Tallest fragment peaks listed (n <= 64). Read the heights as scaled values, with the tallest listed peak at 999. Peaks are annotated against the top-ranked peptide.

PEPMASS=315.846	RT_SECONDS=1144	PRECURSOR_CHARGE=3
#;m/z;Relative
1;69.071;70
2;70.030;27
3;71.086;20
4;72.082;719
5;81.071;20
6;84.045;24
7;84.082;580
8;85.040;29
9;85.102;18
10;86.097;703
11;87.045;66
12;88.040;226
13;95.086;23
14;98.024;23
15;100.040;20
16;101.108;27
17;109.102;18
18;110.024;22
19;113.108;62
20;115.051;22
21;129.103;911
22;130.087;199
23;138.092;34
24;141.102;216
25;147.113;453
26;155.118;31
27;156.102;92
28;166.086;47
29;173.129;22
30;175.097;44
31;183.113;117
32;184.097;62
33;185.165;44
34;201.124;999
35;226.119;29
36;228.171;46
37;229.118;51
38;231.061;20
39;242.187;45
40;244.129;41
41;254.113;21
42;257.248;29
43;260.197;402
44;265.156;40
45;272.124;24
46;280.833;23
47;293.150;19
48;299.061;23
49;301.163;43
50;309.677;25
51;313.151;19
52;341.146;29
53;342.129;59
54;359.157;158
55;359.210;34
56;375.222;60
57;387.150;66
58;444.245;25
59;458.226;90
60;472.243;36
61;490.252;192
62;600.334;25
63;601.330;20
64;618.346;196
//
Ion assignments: {"a2": 201.124, "y1-H2O": 129.103, "Imm-V": 72.082, "Imm-L/I": 86.097, "Imm-K-NH3": 84.082, "y1": 147.113, "y2": 260.197, "a1": 88.040, "y1-NH3": 130.087, "y5": 618.346, "y4": 490.252, "KDD internal": 359.157, "VKDD internal": 458.226, "y3": 375.222, "b2": 229.118, "VK internal": 228.171, "y2-H2O": 242.187, "y5-NH3 2+": 301.163, "KD internal": 244.129, "y4-H2O": 472.243, "y6 2+": 359.210, "Imm-K": 101.108, "y5 2+": 309.677, "y5-H2O": 600.334, "DD internal": 231.061}
Candidates, best first:
1) DLVKDDIK (99%)
Modifications: none
Formula: C41H72N10O15
From protein: Pyruvate dehydrogenase protein X component, mitochondrial (Pdhx, Q8BKZ9)
Location: 318-325

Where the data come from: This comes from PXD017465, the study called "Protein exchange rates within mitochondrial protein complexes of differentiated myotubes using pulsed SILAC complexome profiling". Origin (species): Mus musculus. Mitochondria isolated, digitonin-solubilised, blue native PAGE, 48 gel slices, in-gel trypsin digestion, LC-MS/MS on Q Exactive, MaxQuant iBAQ. Conditions of this sample: strain: C2C12; material: differentiated myotubes, mitochondrial fraction; treatment: pulsed SILAC heavy arginine and lysine; time: 6 hours labelling. Enzymatic digestion was performed using trypsin. Mass spectrometer Q Exactive, fragmentation HCD.